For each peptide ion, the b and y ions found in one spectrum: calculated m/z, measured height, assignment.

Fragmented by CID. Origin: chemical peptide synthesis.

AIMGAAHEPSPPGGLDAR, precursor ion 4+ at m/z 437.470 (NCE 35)
(175.12,0.11)(y1) (181.10,0.04)(y3²⁺) (185.13,0.95)(b2) (237.64,0.09)(y4²⁺) (246.16,0.37)(y2) (266.15,0.19)(y5²⁺)
(316.17,0.15)(b3) (343.19,0.25)(y7²⁺) (361.18,0.72)(y3) (373.19,0.05)(b4) (391.19,0.12)(b8²⁺) (391.71,0.12)(y8²⁺)
(411.54,0.09)(y12³⁺) (439.71,0.01)(b9²⁺) (444.23,0.04)(b5) (458.90,0.04)(y14³⁺) (474.27,0.11)(y4) (477.90,0.03)(y15³⁺)
(483.23,0.02)(b10²⁺) (483.75,0.02)(y10²⁺) (521.58,1.00)(y16³⁺) (531.29,0.26)(y5) (531.76,0.26)(b11²⁺) (548.28,0.17)(y11²⁺)
(559.28,0.04)(y17³⁺) (588.31,0.35)(y6) (637.30,0.16)(b14²⁺) (652.32,0.01)(y13²⁺) (652.32,0.01)(b7) (685.36,0.23)(y7)
(687.84,0.04)(y14²⁺) (693.85,0.05)(b15²⁺) (716.35,0.01)(y15²⁺) (781.37,0.01)(b8) (782.42,0.01)(y8) (838.41,0.01)(y17²⁺)
(878.42,0.01)(b9) (965.45,0.01)(b10) (966.50,0.01)(y10) (1062.50,0.01)(b11)

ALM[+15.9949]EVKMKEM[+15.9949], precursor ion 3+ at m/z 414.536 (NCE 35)
(166.05,0.01)(y1) (185.13,0.08)(b2) (212.10,0.01)(y3²⁺) (295.10,0.01)(y2) (332.16,0.01)(b3) (341.67,0.01)(y5²⁺)
(344.69,0.01)(b6²⁺) (391.20,0.13)(y6²⁺) (423.19,0.01)(y3) (455.72,0.03)(y7²⁺) (461.21,0.02)(b4) (474.26,0.01)(b8²⁺)
(529.24,1.00)(y8²⁺) (538.78,0.02)(b9²⁺) (554.23,0.03)(y4) (560.27,0.01)(b5) (585.78,0.17)(y9²⁺) (682.33,0.01)(y5)
(688.37,0.01)(b6) (781.39,0.01)(y6) (819.41,0.01)(b7) (910.44,0.01)(y7)

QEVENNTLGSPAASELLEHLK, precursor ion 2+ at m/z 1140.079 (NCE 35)
(357.18,0.01)(b3) (397.26,0.06)(y3) (486.22,0.01)(b4) (526.30,0.09)(y4) (600.26,0.01)(b5) (604.34,0.01)(y11²⁺)
(639.38,0.05)(y5) (676.36,0.01)(y13²⁺) (714.31,0.01)(b6) (752.47,0.12)(y6) (783.43,0.03)(y15²⁺) (815.35,0.03)(b7)
(840.45,0.03)(y16²⁺) (881.51,0.06)(y7) (897.47,0.13)(y17²⁺) (928.44,0.03)(b8) (961.99,0.12)(y18²⁺) (968.54,0.24)(y8)
(985.46,0.04)(b9) (1010.48,0.06)(b19²⁺) (1011.53,0.30)(y19²⁺) (1039.58,0.21)(y9) (1067.03,0.10)(b20²⁺) (1072.49,0.08)(b10)
(1076.05,0.18)(y20²⁺) (1110.62,0.03)(y10) (1207.67,1.00)(y11) (1240.58,0.01)(b12) (1294.70,0.30)(y12) (1311.62,0.08)(b13)
(1351.72,0.87)(y13) (1398.65,0.01)(b14) (1464.81,0.28)(y14) (1527.69,0.01)(b15) (1565.85,0.13)(y15) (1640.78,0.03)(b16)
(1679.90,0.07)(y16) (1753.86,0.02)(b17) (1793.94,0.05)(y17) (1882.90,0.02)(b18) (1922.98,0.03)(y18)

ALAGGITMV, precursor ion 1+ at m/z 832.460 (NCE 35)
(249.13,0.01)(y2) (256.17,0.01)(b3) (313.19,0.01)(b4) (350.17,0.01)(y3) (370.21,0.06)(b5) (463.26,0.02)(y4)
(483.29,0.37)(b6) (520.28,0.01)(y5) (577.30,0.08)(y6) (584.34,0.55)(b7) (648.34,0.14)(y7) (715.38,1.00)(b8)
(761.42,0.01)(y8)

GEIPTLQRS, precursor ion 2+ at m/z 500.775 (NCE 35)
(187.07,0.07)(b2) (252.15,0.01)(y4²⁺) (262.15,0.04)(y2) (300.16,0.26)(b3) (351.20,0.56)(y6²⁺) (390.21,0.06)(y3)
(397.21,0.01)(b4) (407.74,0.27)(y7²⁺) (448.25,0.19)(b8²⁺) (472.26,0.04)(y8²⁺) (604.34,0.02)(y5) (611.34,0.05)(b6)
(701.39,1.00)(y6) (739.40,0.04)(b7) (814.48,0.04)(y7) (895.50,0.01)(b8)

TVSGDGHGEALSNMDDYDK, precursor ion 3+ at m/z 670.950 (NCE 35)
(201.12,0.03)(b2) (213.11,0.01)(y3²⁺) (262.14,0.01)(y2) (288.16,0.01)(b3) (327.65,0.01)(b7²⁺) (328.13,0.01)(y5²⁺)
(345.18,0.01)(b4) (356.16,0.01)(b8²⁺) (393.65,0.01)(y6²⁺) (420.68,0.01)(b9²⁺) (425.20,0.01)(y3) (450.67,0.01)(y7²⁺)
(456.20,0.01)(b10²⁺) (460.20,0.01)(b5) (494.19,0.03)(y8²⁺) (512.74,0.02)(b11²⁺) (517.23,0.01)(b6) (540.23,0.02)(y4)
(550.73,0.01)(y9²⁺) (556.25,0.02)(b12²⁺) (586.25,0.03)(y10²⁺) (613.28,0.02)(b13²⁺) (654.28,0.04)(b7) (655.26,0.04)(y5)
(678.80,0.01)(b14²⁺) (679.28,0.01)(y12²⁺) (711.31,0.01)(b8) (736.31,0.01)(b15²⁺) (747.81,0.01)(y13²⁺) (776.32,0.01)(y14²⁺)
(786.30,0.02)(y6) (793.82,0.01)(b16²⁺) (840.35,0.01)(b9) (862.35,0.04)(y16²⁺) (900.34,0.03)(y7) (905.86,1.00)(y17²⁺)
(911.39,0.02)(b10) (932.87,0.02)(b18²⁺) (955.40,0.01)(y18²⁺) (987.37,0.06)(y8) (1024.47,0.02)(b11) (1100.46,0.01)(y9)
(1111.50,0.01)(b12) (1171.49,0.01)(y10) (1225.54,0.01)(b13) (1356.58,0.01)(b14)

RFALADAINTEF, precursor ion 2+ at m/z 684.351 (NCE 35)
(295.13,0.06)(y2) (304.18,0.01)(b2) (373.20,0.01)(b7²⁺) (375.21,0.03)(b3) (396.18,0.08)(y3) (429.75,0.04)(b8²⁺)
(486.77,0.07)(b9²⁺) (488.30,0.08)(b4) (510.22,0.21)(y4) (537.29,0.26)(b10²⁺) (559.34,0.13)(b5) (601.81,1.00)(b11²⁺)
(623.30,0.10)(y5) (674.36,0.26)(b6) (694.34,0.03)(y6) (745.40,0.14)(b7) (809.37,0.06)(y7) (858.48,0.61)(b8)
(880.40,0.04)(y8) (972.53,0.24)(b9) (993.49,0.03)(y9) (1064.53,0.02)(y10) (1073.57,0.18)(b10) (1202.62,0.08)(b11)
(1211.59,0.01)(y11)

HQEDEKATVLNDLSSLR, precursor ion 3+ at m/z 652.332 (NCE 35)
(188.12,0.01)(y3²⁺) (255.60,0.01)(b4²⁺) (266.12,0.14)(b2) (288.18,0.02)(y5²⁺) (288.20,0.02)(y2) (375.24,0.13)(y3)
(384.17,0.02)(b6²⁺) (395.17,0.04)(b3) (402.71,0.01)(y7²⁺) (419.69,0.07)(b7²⁺) (459.26,0.02)(y8²⁺) (462.27,0.41)(y4)
(470.21,0.09)(b8²⁺) (508.79,0.02)(y9²⁺) (510.19,0.32)(b4) (519.75,0.17)(b9²⁺) (559.31,0.04)(y10²⁺) (575.35,0.53)(y5)
(576.29,0.28)(b10²⁺) (594.83,0.05)(y11²⁺) (633.31,0.06)(b11²⁺) (639.24,0.26)(b5) (658.88,0.03)(y12²⁺) (690.38,0.54)(y6)
(690.82,0.54)(b12²⁺) (723.40,0.41)(y13²⁺) (747.37,0.05)(b13²⁺) (767.33,0.17)(b6) (780.92,0.09)(y14²⁺) (790.88,0.05)(b14²⁺)
(804.42,1.00)(y7) (834.40,0.02)(b15²⁺) (838.37,0.05)(b7) (845.44,0.48)(y15²⁺) (890.94,0.02)(b16²⁺) (909.47,0.44)(y16²⁺)
(917.51,0.86)(y8) (939.42,0.03)(b8) (1016.57,0.21)(y9) (1038.49,0.03)(b9) (1117.62,0.17)(y10) (1151.57,0.01)(b10)
(1188.66,0.08)(y11) (1265.61,0.01)(b11) (1316.75,0.01)(y12) (1380.64,0.01)(b12) (1445.80,0.01)(y13) (1493.72,0.01)(b13)
(1560.82,0.01)(y14)